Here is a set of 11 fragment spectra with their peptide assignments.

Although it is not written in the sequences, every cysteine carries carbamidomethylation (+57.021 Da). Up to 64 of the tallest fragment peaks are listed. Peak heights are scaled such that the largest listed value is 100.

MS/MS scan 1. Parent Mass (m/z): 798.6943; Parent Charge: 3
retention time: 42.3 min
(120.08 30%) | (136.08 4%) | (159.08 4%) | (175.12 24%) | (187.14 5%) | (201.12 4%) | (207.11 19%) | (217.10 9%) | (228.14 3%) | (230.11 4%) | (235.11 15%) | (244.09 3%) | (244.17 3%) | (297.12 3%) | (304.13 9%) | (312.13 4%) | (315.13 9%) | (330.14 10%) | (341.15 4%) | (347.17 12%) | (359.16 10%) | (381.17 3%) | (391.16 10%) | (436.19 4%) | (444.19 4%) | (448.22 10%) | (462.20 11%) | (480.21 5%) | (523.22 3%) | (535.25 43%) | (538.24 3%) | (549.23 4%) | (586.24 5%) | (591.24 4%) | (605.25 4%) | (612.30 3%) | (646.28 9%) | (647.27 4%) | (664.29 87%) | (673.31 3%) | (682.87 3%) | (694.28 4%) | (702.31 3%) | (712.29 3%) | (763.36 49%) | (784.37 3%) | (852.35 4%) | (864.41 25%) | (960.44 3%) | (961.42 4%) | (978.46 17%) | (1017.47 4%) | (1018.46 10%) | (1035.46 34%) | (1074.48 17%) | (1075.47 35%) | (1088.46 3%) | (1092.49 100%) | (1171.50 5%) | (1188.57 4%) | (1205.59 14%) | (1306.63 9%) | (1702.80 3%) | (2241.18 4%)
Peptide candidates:
1) FSSSASYTGAETLGGNTVESTGDR - 0.99
Error: -0.3 ppm | Share of listed intensity explained: 88% | Bond coverage: 14 of 23 | Organism: Homo sapiens | Precursor neutral mass: 2393.061 Da | Order not fixed by the main ion series: F1-S2, S3-A5, S6-E11, G22-D23
Peak annotations:
- 120.08: immonium F
- 136.08: immonium Y
- 159.08: int. SA
- 175.12: y1
- 201.12: int. TV
- 207.11: a2
- 217.10: b2-18
- 228.14: int. LGG
- 230.11: int. TGA
- 235.11: b2
- 304.13: b3-18
- 330.14: y3-17
- 347.17: y3
- 359.16: int. TGAE
- 391.16: b4-18
- 448.22: y4
- 462.20: b5-18
- 480.21: b5
- 535.25: y5
- 538.24: y11-17^2
- 549.23: b6-18
- 646.28: y6-18
- 647.27: y6-17
- 664.29: y6
- 712.29: b7-18
- 763.36: y7
- 864.41: y8
- 960.44: y9-18
- 961.42: y9-17
- 978.46: y9
- 1017.47: y10-18
- 1018.46: y10-17
- 1035.46: y10
- 1074.48: y11-18
- 1075.47: y11-17
- 1088.46: b11
- 1092.49: y11
- 1171.50: b12-18
- 1188.57: y12-17
- 1205.59: y12
- 1306.63: y13

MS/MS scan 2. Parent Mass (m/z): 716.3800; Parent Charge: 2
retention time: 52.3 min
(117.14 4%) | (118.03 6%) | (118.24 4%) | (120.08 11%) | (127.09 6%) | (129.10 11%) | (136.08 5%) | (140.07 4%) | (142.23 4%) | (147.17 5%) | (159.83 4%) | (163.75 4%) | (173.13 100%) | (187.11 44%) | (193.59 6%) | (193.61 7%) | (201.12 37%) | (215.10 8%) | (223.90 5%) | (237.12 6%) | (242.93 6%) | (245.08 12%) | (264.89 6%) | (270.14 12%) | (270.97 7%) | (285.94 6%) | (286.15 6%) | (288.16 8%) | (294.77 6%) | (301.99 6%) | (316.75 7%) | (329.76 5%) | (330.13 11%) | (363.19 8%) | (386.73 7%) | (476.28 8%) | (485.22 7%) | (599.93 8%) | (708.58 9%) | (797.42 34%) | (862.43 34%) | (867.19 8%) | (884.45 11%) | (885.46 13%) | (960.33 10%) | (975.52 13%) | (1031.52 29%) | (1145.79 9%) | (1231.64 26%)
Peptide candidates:
1) TVSLFSPAFYTAK - 0.90
Error: +0.6 ppm | Share of listed intensity explained: 53% | Bond coverage: 5 of 12 | Organism: Homo sapiens | Precursor neutral mass: 1430.745 Da | Order not fixed by the main ion series: T1-V2, P7-K13
Peak annotations:
- 120.08: immonium F
- 129.10: y1-18
- 136.08: immonium Y
- 173.13: a2
- 187.11: int. VS
- 201.12: b2
- 270.14: b3-18
- 288.16: b3
- 797.42: y7
- 884.45: y8
- 1031.52: y9
- 1231.64: y11

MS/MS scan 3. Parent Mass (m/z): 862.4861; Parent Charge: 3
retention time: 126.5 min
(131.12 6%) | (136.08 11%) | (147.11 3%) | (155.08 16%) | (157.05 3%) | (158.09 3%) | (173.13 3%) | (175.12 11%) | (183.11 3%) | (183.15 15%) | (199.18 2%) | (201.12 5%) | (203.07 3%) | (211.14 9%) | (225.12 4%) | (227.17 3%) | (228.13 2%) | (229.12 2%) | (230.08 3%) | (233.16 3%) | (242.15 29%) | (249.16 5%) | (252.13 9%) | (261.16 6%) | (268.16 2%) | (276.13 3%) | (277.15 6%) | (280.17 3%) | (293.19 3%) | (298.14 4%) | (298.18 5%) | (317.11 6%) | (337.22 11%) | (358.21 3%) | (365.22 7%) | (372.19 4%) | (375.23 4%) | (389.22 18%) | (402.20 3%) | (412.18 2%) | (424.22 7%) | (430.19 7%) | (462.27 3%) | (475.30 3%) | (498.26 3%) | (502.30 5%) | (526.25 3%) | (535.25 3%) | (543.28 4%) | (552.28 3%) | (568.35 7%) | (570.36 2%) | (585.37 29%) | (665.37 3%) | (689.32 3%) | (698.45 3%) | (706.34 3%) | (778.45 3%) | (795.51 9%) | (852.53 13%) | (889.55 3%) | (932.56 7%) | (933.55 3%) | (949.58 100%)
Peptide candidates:
1) LQFLYLSDNLLDSIPGPLPLSLR selected as M+1 - 0.90
Share of listed intensity explained: 87% | Bond coverage: 12 of 22 | Organism: Homo sapiens | Precursor neutral mass: 2584.436 Da (M+1 peak) | Order not fixed by the main ion series: L1-Q2, S7-I14, P19-L20, S21-L22
Peak annotations:
- 136.08: immonium Y
- 155.08: int. PG
- 158.09: y1-17
- 173.13: int. LS-28
- 175.12: y1
- 183.11: int. LS-18
- 183.15: int. IP-28
- 199.18: int. LL-28
- 201.12: int. LS
- 203.07: int. SD
- 211.14: int. IP
- 225.12: b2-17
- 227.17: int. LL
- 228.13: int. NL
- 229.12: int. LD
- 230.08: int. DN
- 233.16: int. FL-28
- 242.15: b2
- 249.16: int. LY-28
- 252.13: int. PGP
- 261.16: int. FL
- 268.16: int. IPG
- 276.13: int. QF
- 277.15: int. LY
- 280.17: int. SIP-18
- 293.19: y5^2
- 298.18: int. SIP
- 317.11: int. SDN
- 358.21: y3-17
- 365.22: int. IPGP
- 372.19: b3-17
- 375.23: y3
- 389.22: b3
- 424.22: int. FLY
- 430.19: int. LSDN
- 475.30: y9^2
- 502.30: b4
- 552.28: int. QFLY
- 568.35: y5-17
- 585.37: y5
- 665.37: b5
- 698.45: y6
- 778.45: b6
- 795.51: y7
- 852.53: y8
- 932.56: y9-17
- 949.58: y9

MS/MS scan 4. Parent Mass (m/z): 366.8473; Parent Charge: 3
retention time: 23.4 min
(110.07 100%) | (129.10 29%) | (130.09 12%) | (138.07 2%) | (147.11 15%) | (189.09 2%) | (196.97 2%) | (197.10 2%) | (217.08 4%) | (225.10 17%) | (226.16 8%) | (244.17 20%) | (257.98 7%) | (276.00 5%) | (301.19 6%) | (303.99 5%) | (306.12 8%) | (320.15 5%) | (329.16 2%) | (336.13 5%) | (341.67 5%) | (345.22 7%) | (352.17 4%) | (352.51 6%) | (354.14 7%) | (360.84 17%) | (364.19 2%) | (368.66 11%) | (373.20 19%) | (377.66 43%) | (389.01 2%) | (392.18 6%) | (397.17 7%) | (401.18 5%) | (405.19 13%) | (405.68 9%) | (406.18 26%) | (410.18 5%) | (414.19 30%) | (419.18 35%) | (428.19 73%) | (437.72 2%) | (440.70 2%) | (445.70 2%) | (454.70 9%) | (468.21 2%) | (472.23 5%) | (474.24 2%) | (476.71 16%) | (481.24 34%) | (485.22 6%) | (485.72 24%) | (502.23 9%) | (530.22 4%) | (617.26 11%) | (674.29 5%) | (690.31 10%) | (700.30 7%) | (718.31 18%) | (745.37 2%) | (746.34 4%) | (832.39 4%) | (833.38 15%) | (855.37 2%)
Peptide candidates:
1) HSEERDTPK - 0.99
Error: +9.0 ppm | Share of listed intensity explained: 65% | Bond coverage: 7 of 8 | Organism: Homo sapiens | Precursor neutral mass: 1097.520 Da | Order not fixed by the main ion series: E4-R5
Peak annotations:
- 110.07: immonium H
- 129.10: y1-18
- 130.09: y1-17
- 147.11: y1
- 189.09: int. SE-28
- 197.10: a2
- 217.08: int. SE
- 225.10: b2
- 226.16: y2-18
- 244.17: y2
- 320.15: b5^2
- 336.13: b3-18
- 345.22: y3
- 354.14: b3
- 360.84: p-18^3
- 364.19: y6-18^2
- 368.66: b6-18^2
- 373.20: y6^2
- 377.66: b6^2
- 401.18: int. ERD
- 419.18: b7-18^2
- 428.19: b7^2
- 437.72: y7^2
- 472.23: y8-18^2
- 476.71: b8^2
- 481.24: y8^2
- 502.23: int. SEER
- 530.22: int. EERD
- 855.37: b7

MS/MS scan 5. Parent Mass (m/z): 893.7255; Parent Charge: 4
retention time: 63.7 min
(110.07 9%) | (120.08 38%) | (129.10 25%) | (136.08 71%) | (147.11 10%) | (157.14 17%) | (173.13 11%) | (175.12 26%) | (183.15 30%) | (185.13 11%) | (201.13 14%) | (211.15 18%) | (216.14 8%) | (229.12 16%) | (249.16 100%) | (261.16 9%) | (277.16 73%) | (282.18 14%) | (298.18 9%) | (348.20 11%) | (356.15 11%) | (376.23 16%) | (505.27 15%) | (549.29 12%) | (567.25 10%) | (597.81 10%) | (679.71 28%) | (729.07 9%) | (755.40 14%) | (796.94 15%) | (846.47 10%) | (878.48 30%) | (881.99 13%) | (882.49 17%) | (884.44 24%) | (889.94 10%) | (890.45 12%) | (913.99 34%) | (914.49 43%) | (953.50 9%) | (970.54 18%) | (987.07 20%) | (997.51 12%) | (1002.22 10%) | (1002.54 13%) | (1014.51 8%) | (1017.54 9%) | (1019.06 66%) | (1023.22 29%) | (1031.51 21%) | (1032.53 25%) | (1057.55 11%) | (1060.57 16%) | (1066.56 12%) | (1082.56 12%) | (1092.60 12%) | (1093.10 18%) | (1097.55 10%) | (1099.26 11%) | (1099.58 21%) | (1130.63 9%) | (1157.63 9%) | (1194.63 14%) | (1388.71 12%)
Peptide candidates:
1) YIVEPLSKEEAEFPIAYSIVVHHKIEM[Oxidation]LDR - 0.90
Error: +8.3 ppm | Share of listed intensity explained: 74% | Bond coverage: 12 of 29 | Organism: Homo sapiens | Precursor neutral mass: 3570.873 Da | Order not fixed by the main ion series: Y1-I2, P5-E12, S18-V21, H23-D29
Peak annotations:
- 110.07: immonium H
- 120.08: immonium F
- 136.08: immonium Y
- 157.14: int. IA-28
- 173.13: int. LS-28
- 175.12: y1
- 183.15: int. PL-28
- 185.13: int. IA
- 201.13: int. LS
- 211.15: int. PL
- 216.14: int. SK
- 229.12: int. VE
- 249.16: a2
- 277.16: b2
- 282.18: int. PIA
- 298.18: int. PLS
- 348.20: int. IAY
- 376.23: b3
- 505.27: b4
- 597.81: y9^2
- 679.71: y17^3
- 796.94: y13^2
- 846.47: y14-64^2
- 878.48: y14^2
- 881.99: y15-64^2
- 882.49: y15-64^2 13C
- 913.99: y15^2
- 914.49: y15^2 13C
- 970.54: y16^2
- 987.07: y17-64^2
- 1019.06: y17^2
- 1023.22: y26^3
- 1057.55: y8
- 1092.60: y18^2
- 1093.10: y18^2 13C
- 1099.26: y28^3
- 1130.63: y9-64
- 1194.63: y9
- 1388.71: b12

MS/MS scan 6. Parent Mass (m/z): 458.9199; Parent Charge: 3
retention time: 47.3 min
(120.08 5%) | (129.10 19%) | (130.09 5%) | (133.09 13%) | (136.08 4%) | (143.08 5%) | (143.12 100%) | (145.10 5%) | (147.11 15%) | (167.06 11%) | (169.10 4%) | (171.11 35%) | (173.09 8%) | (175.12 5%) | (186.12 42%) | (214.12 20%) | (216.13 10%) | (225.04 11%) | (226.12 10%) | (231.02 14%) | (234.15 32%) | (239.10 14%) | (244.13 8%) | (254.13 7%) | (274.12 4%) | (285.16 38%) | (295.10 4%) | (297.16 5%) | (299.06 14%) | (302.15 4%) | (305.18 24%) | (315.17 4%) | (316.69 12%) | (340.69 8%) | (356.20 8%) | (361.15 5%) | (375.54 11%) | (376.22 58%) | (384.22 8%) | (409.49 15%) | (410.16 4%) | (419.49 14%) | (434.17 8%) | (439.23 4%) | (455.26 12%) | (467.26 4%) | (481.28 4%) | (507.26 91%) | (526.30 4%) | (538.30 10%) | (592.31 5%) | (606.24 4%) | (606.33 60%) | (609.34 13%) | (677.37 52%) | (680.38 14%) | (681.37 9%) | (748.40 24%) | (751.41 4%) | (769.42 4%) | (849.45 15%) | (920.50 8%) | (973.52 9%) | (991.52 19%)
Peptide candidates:
1) GLNVAATAAVMAASK - 0.99
Error: +3.0 ppm | Share of listed intensity explained: 79% | Bond coverage: 13 of 14 | Organism: Homo sapiens | Precursor neutral mass: 1373.738 Da | Order not fixed by the main ion series: G1-L2
Peak annotations:
- 129.10: y1-18
- 130.09: y1-17
- 143.08: int. AA
- 143.12: a2
- 145.10: int. AT-28
- 147.11: y1
- 171.11: b2
- 173.09: int. AT
- 186.12: int. NV-28
- 214.12: int. NV
- 216.13: y2-18
- 226.12: int. AAT-18
- 234.15: y2
- 244.13: int. AAT
- 254.13: y5^2
- 274.12: int. MAA
- 285.16: b3
- 302.15: int. AVM
- 305.18: y3
- 315.17: int. AATA
- 356.20: int. NVAA
- 361.15: int. MAAS
- 376.22: y4
- 384.22: b4
- 455.26: b5
- 507.26: y5
- 526.30: b6
- 606.33: y6
- 609.34: b7-18
- 677.37: y7
- 680.38: b8-18
- 748.40: y8
- 751.41: b9-18
- 769.42: b9
- 849.45: y9
- 920.50: y10
- 973.52: y11-18
- 991.52: y11

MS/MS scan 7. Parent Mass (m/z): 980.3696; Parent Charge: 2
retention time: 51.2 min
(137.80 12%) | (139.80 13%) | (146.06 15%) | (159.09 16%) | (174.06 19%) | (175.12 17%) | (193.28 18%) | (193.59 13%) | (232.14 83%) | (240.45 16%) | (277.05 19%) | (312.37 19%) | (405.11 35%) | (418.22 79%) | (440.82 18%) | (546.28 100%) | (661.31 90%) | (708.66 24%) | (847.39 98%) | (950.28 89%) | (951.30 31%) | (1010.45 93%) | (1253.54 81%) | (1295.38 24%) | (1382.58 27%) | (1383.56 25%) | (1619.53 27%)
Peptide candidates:
1) [Carbamyl]-MDCQENEYWDQWGR - 0.99
Error: -3.3 ppm | Share of listed intensity explained: 62% | Bond coverage: 9 of 13 | Organism: Homo sapiens | Precursor neutral mass: 1958.725 Da | Order not fixed by the main ion series: M1-Q4, N6-E7
Peak annotations:
- 159.09: immonium W
- 175.12: y1
- 232.14: y2
- 418.22: y3
- 546.28: y4
- 661.31: y5
- 847.39: y6
- 1010.45: y7
- 1253.54: y9
- 1382.58: y10

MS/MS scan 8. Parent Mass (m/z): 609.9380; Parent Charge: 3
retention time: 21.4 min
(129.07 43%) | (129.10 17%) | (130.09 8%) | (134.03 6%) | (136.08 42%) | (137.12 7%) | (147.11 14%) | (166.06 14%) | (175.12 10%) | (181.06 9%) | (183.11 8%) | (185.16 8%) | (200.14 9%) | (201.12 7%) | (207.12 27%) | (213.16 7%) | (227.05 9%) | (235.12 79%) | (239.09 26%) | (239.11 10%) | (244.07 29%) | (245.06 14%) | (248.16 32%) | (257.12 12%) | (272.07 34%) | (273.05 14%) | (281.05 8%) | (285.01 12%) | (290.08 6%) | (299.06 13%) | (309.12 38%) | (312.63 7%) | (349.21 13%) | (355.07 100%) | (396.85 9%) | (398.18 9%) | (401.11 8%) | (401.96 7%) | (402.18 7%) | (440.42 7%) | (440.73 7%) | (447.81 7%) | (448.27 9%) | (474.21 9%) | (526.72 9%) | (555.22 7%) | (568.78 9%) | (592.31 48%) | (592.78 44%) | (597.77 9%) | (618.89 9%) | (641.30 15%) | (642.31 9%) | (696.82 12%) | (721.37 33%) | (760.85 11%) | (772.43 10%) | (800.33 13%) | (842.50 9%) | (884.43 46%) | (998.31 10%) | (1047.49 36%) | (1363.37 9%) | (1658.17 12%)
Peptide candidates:
1) ECQQPHYYGSEVTTK selected as M+1 - 0.90
Share of listed intensity explained: 34% | Bond coverage: 10 of 14 | Organism: Homo sapiens | Precursor neutral mass: 1826.792 Da (M+1 peak) | Order not fixed by the main ion series: E1-C2, G9-E11
Peak annotations:
- 129.10: y1-18
- 130.09: y1-17
- 136.08: immonium Y
- 147.11: y1
- 248.16: y2
- 272.07: b2-18
- 290.08: b2
- 349.21: y3
- 398.18: int. PHY
- 401.11: b3-17
- 448.27: y4
- 592.78: y10^2
- 641.30: y11^2
- 696.82: y12-17^2
- 721.37: y7
- 760.85: y13-17^2
- 884.43: y8
- 1047.49: y9

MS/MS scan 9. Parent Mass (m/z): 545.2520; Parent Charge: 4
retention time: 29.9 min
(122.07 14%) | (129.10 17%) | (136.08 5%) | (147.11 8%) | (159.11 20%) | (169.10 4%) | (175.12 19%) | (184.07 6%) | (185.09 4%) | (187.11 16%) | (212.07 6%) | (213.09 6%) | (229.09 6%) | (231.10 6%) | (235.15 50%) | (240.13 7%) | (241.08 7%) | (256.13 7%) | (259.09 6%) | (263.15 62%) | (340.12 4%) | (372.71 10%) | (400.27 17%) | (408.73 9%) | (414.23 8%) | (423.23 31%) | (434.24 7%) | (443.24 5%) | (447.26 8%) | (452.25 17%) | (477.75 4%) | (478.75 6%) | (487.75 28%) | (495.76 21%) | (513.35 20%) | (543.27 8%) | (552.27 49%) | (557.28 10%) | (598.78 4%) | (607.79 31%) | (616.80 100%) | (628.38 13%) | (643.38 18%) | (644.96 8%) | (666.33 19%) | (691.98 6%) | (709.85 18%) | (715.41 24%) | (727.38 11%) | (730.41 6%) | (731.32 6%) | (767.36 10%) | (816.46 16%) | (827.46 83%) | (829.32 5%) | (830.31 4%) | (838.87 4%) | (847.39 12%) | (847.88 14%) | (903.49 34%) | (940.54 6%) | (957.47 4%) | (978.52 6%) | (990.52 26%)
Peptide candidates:
1) NNQKCDSVEEETGINRER - 0.99
Error: +1.0 ppm | Share of listed intensity explained: 44% | Bond coverage: 10 of 17 | Organism: Homo sapiens | Precursor neutral mass: 2176.979 Da | Order not fixed by the main ion series: Q3-C5, G13-E17
Peak annotations:
- 159.11: int. SV-28
- 169.10: int. SV-18
- 175.12: y1
- 187.11: int. SV
- 212.07: b2-17
- 213.09: int. ET-18
- 229.09: b2
- 231.10: int. ET
- 241.08: int. EE-18
- 259.09: int. EE
- 340.12: b3-17
- 372.71: y6^2
- 423.23: y7^2
- 443.24: y3-17
- 478.75: y8-18^2
- 487.75: y8^2
- 543.27: y9-18^2
- 552.27: y9^2
- 557.28: y4-17
- 607.79: y10-18^2
- 616.80: y10^2
- 666.33: y11^2
- 709.85: y12^2
- 727.38: y6-17
- 767.36: y13^2
- 829.32: b7-18
- 830.31: b7-17
- 957.47: y8-17

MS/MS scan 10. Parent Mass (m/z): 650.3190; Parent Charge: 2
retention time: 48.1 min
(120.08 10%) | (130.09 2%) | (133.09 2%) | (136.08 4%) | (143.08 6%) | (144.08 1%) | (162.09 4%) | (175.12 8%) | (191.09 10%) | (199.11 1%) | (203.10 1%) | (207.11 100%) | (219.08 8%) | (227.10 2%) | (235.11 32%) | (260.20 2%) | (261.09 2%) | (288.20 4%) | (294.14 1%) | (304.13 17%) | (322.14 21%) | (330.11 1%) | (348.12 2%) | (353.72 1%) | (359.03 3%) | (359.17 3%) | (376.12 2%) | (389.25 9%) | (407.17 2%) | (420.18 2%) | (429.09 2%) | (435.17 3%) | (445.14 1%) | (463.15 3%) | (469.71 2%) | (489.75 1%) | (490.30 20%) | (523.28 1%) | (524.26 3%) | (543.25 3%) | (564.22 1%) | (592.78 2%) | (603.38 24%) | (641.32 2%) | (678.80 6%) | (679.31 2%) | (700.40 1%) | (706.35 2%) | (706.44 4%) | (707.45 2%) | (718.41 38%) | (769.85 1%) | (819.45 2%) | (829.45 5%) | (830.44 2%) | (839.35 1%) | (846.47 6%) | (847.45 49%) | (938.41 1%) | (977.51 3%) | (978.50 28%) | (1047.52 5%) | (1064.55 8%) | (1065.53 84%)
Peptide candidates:
1) SFSMQ[Deamidated]DLTTIR - 0.99
Error: +4.5 ppm | Share of listed intensity explained: 85% | Bond coverage: 9 of 10 | Organism: Homo sapiens | Precursor neutral mass: 1298.623 Da | Order not fixed by the main ion series: S1-F2
Peak annotations:
- 120.08: immonium F
- 175.12: y1
- 191.09: int. SM-28
- 203.10: int. TT
- 207.11: a2
- 219.08: int. SM
- 235.11: b2
- 261.09: int. MQ[Deamidated]
- 288.20: y2
- 294.14: a3
- 304.13: b3-18
- 322.14: b3
- 330.11: int. SMQ[Deamidated]-18
- 348.12: int. SMQ[Deamidated]
- 376.12: int. MQ[Deamidated]D
- 389.25: y3
- 435.17: b4-18
- 463.15: int. SMQ[Deamidated]D
- 489.75: y8^2
- 490.30: y4
- 524.26: y9-18^2
- 564.22: b5-18
- 603.38: y5
- 641.32: p-18^2
- 700.40: y6-18
- 718.41: y6
- 829.45: y7-18
- 847.45: y7
- 978.50: y8
- 1047.52: y9-18
- 1065.53: y9

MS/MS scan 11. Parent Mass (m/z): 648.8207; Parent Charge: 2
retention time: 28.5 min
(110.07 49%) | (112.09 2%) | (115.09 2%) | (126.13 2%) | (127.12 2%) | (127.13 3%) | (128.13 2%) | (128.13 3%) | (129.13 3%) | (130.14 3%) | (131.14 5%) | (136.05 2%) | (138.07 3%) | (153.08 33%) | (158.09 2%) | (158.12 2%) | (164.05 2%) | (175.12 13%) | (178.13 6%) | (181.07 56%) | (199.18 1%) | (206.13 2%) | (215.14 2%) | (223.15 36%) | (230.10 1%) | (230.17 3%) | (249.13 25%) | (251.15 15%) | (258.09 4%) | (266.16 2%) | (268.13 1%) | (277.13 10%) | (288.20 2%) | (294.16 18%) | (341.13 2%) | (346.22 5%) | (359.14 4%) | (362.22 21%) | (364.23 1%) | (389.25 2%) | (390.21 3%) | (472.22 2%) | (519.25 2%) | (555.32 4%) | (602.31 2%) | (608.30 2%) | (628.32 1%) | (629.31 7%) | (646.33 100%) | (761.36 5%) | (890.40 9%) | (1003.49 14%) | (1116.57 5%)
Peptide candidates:
1) [Carbamyl]-HIIEDPCTLR - 0.99
Error: -1.8 ppm | Share of listed intensity explained: 66% | Bond coverage: 8 of 9 | Organism: Homo sapiens | Precursor neutral mass: 1295.627 Da | Order not fixed by the main ion series: P6-C7
Peak annotations:
- 110.07: immonium H
- 112.09: immonium R-17
- 153.08: a1
- 158.09: y1-17
- 175.12: y1
- 181.07: b1
- 215.14: int. TL
- 230.10: int. PC-28
- 258.09: int. PC
- 266.16: a2
- 288.20: y2
- 294.16: b2
- 341.13: int. PCT-18
- 359.14: int. PCT
- 389.25: y3
- 472.22: int. PCTL
- 628.32: y5-18
- 629.31: y5-17
- 646.33: y5
- 761.36: y6
- 890.40: y7
- 1003.49: y8
- 1116.57: y9

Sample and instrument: Sample: Homo sapiens. The protease here was trypsin. Precursors were fragmented using HCD.